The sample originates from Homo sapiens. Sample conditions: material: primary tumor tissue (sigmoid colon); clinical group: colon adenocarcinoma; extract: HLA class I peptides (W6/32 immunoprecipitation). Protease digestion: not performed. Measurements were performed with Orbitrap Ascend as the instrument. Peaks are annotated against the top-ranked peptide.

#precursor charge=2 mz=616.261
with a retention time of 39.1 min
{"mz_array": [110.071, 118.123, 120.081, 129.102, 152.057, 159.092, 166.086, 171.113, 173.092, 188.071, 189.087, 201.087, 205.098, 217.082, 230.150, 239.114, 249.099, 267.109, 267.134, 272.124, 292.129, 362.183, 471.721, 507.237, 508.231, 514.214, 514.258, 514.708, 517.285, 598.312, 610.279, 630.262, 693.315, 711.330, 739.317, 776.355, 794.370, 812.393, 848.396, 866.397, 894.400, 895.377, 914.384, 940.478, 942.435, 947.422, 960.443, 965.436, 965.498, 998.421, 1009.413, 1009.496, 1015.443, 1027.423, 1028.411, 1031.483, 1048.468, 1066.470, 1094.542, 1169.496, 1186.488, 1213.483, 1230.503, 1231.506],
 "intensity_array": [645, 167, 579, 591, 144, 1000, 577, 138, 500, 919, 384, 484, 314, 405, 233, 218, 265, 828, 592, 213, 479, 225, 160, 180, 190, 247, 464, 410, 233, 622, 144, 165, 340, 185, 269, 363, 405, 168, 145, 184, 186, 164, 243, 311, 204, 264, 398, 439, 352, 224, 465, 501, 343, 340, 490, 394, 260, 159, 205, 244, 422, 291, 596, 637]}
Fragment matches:
110.071  imm. H
120.081  imm. F
159.092  imm. W
189.087  a2+
205.098  y1+
217.082  b2+
508.231  y8++
514.214  b9++
630.262  y5+
739.317  b6+
895.377  b8-H2O+
914.384  y7+
998.421  y8-NH3+
1009.413  b9-H2O+
1015.443  y8+
1027.423  b9+
1231.506  p+
Candidates:
#1 SETFHHSSNW	almost certain
Mods: none | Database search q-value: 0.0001 | Source protein: Transcription termination factor 2 (TTF2, Q9UNY4) | Position in protein: 112-121 | Observed mass: 1230.507 Da | Residues whose order the peaks leave open: S1-E2, F4-H5, S7-N9
Probable second peptide in the scan: AEAPEHGTTATF, charge 2, m/z 616.28; its peaks: y1+ 166.086, b2+ 201.087, y2+ 267.134, b3+ 272.124, b9+ 894.400, y9+ 960.443, b10+ 965.436, y10+ 1031.483